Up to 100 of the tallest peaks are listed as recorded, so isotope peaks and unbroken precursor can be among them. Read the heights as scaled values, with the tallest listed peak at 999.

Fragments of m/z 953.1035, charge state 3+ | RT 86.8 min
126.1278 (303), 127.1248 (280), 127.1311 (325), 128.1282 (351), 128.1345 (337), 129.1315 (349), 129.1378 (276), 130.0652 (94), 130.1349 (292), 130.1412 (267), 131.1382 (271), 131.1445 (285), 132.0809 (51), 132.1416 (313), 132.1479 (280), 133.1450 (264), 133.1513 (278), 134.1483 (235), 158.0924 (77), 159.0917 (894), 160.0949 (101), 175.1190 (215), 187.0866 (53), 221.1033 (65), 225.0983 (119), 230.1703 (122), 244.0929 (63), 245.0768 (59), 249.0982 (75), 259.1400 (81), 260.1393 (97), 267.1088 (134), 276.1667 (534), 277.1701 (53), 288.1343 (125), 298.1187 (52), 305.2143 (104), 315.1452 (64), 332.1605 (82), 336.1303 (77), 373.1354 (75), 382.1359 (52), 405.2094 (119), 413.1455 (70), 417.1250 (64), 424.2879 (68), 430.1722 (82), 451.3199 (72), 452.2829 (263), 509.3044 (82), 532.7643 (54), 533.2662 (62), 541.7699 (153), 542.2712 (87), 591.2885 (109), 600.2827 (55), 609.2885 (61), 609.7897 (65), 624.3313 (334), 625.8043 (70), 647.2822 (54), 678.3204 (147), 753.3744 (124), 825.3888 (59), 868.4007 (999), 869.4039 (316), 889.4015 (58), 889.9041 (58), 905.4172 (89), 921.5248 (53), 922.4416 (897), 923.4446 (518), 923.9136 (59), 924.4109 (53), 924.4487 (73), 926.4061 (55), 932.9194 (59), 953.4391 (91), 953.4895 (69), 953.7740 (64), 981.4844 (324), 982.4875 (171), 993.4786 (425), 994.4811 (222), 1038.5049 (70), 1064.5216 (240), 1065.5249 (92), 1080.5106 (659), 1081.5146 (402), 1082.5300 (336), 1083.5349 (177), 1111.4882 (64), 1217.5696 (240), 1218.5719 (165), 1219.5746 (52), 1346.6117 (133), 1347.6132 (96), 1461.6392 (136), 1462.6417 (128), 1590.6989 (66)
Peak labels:
mz,ion
175.1190,y1
276.1667,y2
405.2094,y3
591.2885,y4
678.3204,y5
825.3888,y6
922.4416,y7
993.4786,y8
1080.5106,y9
1217.5696,y10
609.2885,y10^2
1346.6117,y11
1461.6392,y12
452.2829,b1
509.3044,b2
624.3313,b3
753.3744,b4
868.4007,b5
981.4844,b6
889.4015,b12^2
932.9194,b13^2
158.0924,y1-NH3
259.1400,y2-NH3
905.4172,y7-NH3
600.2827,y10-H2O^2
1064.5216,b7-H2O
923.9136,b13-H2O^2
424.2879,a1
953.4895,a6
225.0983,HS internal
244.0929,QD internal
245.0768,DE internal
249.0982,EH-H2O internal
260.1393,TW-CO internal
267.1088,EH internal
288.1343,TW internal
315.1452,WQ internal
332.1605,PFS internal
373.1354,QDE internal
382.1359,DEH internal
417.1250,GDED internal
430.1722,WQD internal
647.2822,PFSWE internal
159.0917,W immonium
305.2143,whole tag
126.1278,tag reporter
127.1248,tag reporter
127.1311,tag reporter
128.1282,tag reporter
128.1345,tag reporter
129.1315,tag reporter
129.1378,tag reporter
130.1349,tag reporter
130.1412,tag reporter
131.1382,tag reporter
131.1445,tag reporter
132.1416,tag reporter
132.1479,tag reporter
133.1450,tag reporter
133.1513,tag reporter
134.1483,tag reporter
160.0949,W immonium+i
277.1701,y2+i
609.7897,y10^2+i
869.4039,b5+i
889.9041,b12^2+i
923.4446,y7+i
924.4109,b13-H2O^2+i
924.4487,y7+2i
982.4875,b6+i
994.4811,y8+i
1065.5249,b7-H2O+i
1081.5146,y9+i
1218.5719,y10+i
1219.5746,y10+2i
1347.6132,y11+i
1462.6417,y12+i
Shortlist:
1. [TMTpro]-FGDEDITWQDEHSAPFSWETR (prob. 99%)
Elemental formula: C122[13C]7H178N30[15N]2O42
Precursor error: -2.3 ppm
Intensity explained: 89%
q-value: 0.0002
Species: Rattus norvegicus
Measured neutral mass: 2856.289 Da

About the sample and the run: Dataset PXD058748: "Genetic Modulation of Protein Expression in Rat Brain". The sample material stems from Rattus norvegicus. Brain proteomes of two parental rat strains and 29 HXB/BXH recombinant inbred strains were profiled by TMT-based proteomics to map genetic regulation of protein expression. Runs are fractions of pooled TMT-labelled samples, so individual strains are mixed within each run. Experimental condition: material: whole brain. Digest: trypsin. Data were collected with HCD fragmentation on Orbitrap Fusion.